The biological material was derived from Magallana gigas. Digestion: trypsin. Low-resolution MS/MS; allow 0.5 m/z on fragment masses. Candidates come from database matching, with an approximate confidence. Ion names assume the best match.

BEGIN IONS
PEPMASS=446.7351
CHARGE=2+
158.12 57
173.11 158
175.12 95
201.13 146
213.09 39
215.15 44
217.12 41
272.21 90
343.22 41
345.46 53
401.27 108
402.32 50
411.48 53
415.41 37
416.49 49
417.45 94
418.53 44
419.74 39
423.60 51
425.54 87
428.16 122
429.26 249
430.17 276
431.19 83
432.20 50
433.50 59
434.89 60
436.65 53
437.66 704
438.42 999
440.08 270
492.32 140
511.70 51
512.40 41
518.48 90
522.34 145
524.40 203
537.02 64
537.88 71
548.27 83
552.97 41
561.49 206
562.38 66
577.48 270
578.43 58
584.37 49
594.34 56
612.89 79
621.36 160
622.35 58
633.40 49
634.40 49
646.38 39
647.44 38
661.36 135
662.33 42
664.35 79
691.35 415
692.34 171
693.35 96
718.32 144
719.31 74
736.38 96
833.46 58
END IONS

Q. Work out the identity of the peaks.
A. precursor-H2O++ = 437.66; y_5 = 621.36; b_6 = 718.32; y_4 = 492.32; b_5 = 661.36; b_3 = 401.27; y_6 = 736.38; y_1 = 175.12; b_2 = 272.21; b_4 = 548.27; y_5 isotope = 622.35; y_1-NH3 = 158.12; a_5 = 633.40; y_2-NH3 = 215.15; b_5 isotope = 662.33

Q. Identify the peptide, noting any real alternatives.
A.
1. RDEFLGR | 0.98

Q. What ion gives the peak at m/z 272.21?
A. Ion b_2 is the peak at m/z 272.21: the first 2 residues (RD), charge 1+.

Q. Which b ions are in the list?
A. b2, b3, b4, b5 and b6.

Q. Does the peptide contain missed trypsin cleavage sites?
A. 1; cleavage was missed after R1.

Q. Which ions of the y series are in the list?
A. y1, y4, y5 and y6.